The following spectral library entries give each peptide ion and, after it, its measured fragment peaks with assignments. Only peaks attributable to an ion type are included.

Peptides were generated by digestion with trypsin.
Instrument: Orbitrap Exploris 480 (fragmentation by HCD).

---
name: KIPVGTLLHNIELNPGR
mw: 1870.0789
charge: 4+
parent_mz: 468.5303
Mz: [102.056, 110.072, 165.101, 175.120, 232.141, 242.188, 312.167, 329.195, 426.213, 443.237, 525.283, 528.324, 537.331, 556.323, 578.370, 584.866, 593.873, 596.375, 649.885, 658.392]
intensity: [12, 6, 30, 19, 11, 14, 10, 100, 5, 27, 5, 4, 15, 16, 4, 4, 11, 4, 4, 19]
ann: ["imm. E", "imm. H", "y3++", "y1", "y2", "b2", "y3-NH3", "y3", "y4-NH3", "y4", "y9++", "b10-H2O++", "b10++", "y5", "b6-H2O", "b11-H2O++", "b11++", "b6", "b12-NH3++", "b12++"]
How sure: near certain

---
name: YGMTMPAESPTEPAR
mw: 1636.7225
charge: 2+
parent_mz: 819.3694
Mz: [104.053, 136.076, 175.121, 205.103, 215.088, 221.093, 233.098, 272.110, 290.120, 298.145, 343.211, 352.137, 385.175, 435.172, 453.184, 527.767, 566.212, 584.233, 593.292, 670.357, 757.390, 868.411, 886.435, 939.448, 957.474, 1036.503, 1037.512, 1054.523, 1185.563, 1286.604]
intensity: [9, 4, 3, 2, 2, 5, 2, 3, 3, 3, 6, 4, 2, 14, 8, 11, 5, 3, 3, 9, 13, 2, 5, 1, 5, 2, 3, 100, 8, 6]
ann: ["imm. M", "imm. Y", "y1", "internal-MT-CO", "internal-MT-H2O", "b2", "internal-MT", "internal-GMT-H2O", "internal-GMT", "internal-PAE", "y3", "b3", "internal-PAES", "b4-H2O", "b4", "y10++", "b5-H2O", "b5", "y11++", "y6", "y7", "y8-H2O", "y8", "y9-H2O", "y9", "y10-H2O", "y10-NH3", "y10", "y11", "y12"]
How sure: near certain

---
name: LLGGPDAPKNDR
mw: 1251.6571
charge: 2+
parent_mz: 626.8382
Mz: [171.114, 175.120, 199.182, 213.088, 227.177, 228.135, 327.133, 456.734, 485.245, 513.755, 570.296, 629.340, 700.378, 815.403, 895.430, 912.463, 969.488, 1026.504, 1139.570]
intensity: [6, 28, 47, 7, 18, 7, 7, 41, 44, 96, 54, 56, 38, 12, 5, 25, 7, 100, 7]
ann: ["internal-LG", "y1", "a2", "internal-PD", "b2", "internal-LGG", "internal-GGPD", "y8++", "y9++", "y10++", "y11++", "y5", "y6", "y7", "y8-NH3", "y8", "y9", "y10", "y11"]
How sure: near certain